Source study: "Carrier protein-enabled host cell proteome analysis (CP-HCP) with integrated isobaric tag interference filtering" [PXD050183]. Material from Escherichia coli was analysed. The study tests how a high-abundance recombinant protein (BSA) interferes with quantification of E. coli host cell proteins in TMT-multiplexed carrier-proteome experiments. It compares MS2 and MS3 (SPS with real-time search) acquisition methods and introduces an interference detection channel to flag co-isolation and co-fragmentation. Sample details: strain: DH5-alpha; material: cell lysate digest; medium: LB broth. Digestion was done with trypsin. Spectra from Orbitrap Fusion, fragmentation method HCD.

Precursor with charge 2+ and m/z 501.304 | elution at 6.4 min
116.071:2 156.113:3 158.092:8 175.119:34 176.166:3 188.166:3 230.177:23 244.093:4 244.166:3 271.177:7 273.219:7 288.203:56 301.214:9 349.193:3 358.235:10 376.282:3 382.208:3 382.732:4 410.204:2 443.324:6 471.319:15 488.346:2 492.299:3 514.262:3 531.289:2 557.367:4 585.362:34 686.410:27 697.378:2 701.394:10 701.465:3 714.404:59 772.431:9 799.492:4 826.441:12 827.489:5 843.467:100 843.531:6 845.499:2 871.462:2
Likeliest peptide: [+229.1629]-AGLNEIR, probability 99%
PTMs: a TMT 6/10/11-plex tag on the N-terminus; Calculated mass: 1000.5868 Da; Protein: Uncharacterized protein YggE (yggE, P0ADS7); Position in protein: 135-141; Taxon: Escherichia coli; Observed mass: 1000.593 Da; Stretches of unproven order: none
Fragment annotation: y1 (175.119), y2 (288.203), y4 (531.289), y6 (701.394), b1 (301.214), b2 (358.235), b3 (471.319), b4 (585.362), b5 (714.404), b6 (827.489), y1-NH3 (158.092), y2-NH3 (271.177), y4-NH3 (514.262), b5-NH3 (697.378), a1 (273.219), a3 (443.324), a4 (557.367), a5 (686.410), a6 (799.492), prec-H2O++ (492.299), internal-NE (244.093)